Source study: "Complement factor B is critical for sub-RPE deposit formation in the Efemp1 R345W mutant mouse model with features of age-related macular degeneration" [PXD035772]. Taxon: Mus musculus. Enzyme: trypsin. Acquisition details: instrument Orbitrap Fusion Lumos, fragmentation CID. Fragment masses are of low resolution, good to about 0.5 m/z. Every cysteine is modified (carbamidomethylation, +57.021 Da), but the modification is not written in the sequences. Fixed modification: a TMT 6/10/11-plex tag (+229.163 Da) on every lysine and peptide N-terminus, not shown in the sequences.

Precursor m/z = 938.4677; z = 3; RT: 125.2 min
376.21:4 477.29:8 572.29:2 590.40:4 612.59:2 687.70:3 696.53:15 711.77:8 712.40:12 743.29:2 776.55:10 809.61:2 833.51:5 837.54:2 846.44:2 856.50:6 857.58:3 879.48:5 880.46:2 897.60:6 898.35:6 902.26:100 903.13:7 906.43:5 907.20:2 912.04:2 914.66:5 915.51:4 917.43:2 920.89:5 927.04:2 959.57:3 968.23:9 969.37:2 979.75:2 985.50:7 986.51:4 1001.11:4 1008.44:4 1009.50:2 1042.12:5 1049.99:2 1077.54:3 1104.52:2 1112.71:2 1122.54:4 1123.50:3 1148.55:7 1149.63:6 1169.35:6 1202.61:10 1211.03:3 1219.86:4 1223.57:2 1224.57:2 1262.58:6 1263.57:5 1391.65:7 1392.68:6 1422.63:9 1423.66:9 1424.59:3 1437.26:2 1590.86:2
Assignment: TIQGNIEYNCPATNECEITK (near certain)
Modified residues: only the fixed ones
Elemental formula: C113[13C]8H195N29[15N]2O41S2
Cleavages seen: 14 of 19
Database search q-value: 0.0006
Protein: Steroid hormone receptor ERR2 (Esrrb, Q61539)
Location: 130-149
Observed mass: 2812.381 Da
Order taken from the database: T1-Q3, G4-N5, P11-A12, C16-E17
Interpreted peaks: 376.21 = y1; 477.29 = y2; 572.29 = b3; 590.40 = y3; 696.53 = y10^2+; 711.77 = b10^2+; 743.29 = b5; 776.55 = y11^2+; 833.51 = y12^2+; 846.44 = b13^2+; 856.50 = b6; 857.58 = b6 isotope; 879.48 = y5; 880.46 = y5 isotope; 968.23 = b15^2+; 985.50 = b7; 986.51 = b7 isotope; 1008.44 = y6; 1009.50 = y6 isotope; 1104.52 = y7-H2O; 1122.54 = y7; 1123.50 = y7 isotope; 1148.55 = b8; 1149.63 = b8 isotope; 1223.57 = y8; 1224.57 = y8 isotope; 1262.58 = b9; 1263.57 = b9 isotope; 1391.65 = y10; 1392.68 = y10 isotope; 1422.63 = b10; 1423.66 = b10 isotope; 1590.86 = b12